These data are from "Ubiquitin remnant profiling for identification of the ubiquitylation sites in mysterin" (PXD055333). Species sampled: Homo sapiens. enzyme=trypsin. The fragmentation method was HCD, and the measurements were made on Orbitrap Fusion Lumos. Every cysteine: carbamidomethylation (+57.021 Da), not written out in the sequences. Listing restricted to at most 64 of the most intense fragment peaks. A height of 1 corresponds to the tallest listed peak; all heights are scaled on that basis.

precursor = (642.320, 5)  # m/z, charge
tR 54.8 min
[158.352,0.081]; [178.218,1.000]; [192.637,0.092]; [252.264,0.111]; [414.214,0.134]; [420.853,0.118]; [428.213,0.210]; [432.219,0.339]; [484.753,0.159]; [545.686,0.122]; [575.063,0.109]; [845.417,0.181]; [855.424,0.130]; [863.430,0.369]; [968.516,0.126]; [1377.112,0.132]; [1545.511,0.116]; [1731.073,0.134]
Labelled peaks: 428.213 [b7++] | 432.219 [y8++] | 484.753 [b8++] | 845.417 [y8-H2O] | 855.424 [b7] | 863.430 [y8]
What it could be:
* KTHTCQVIIENVSK[GG]STSTSEPTTGCSLK (confidence 0.60)
Measured neutral mass: 3206.564 Da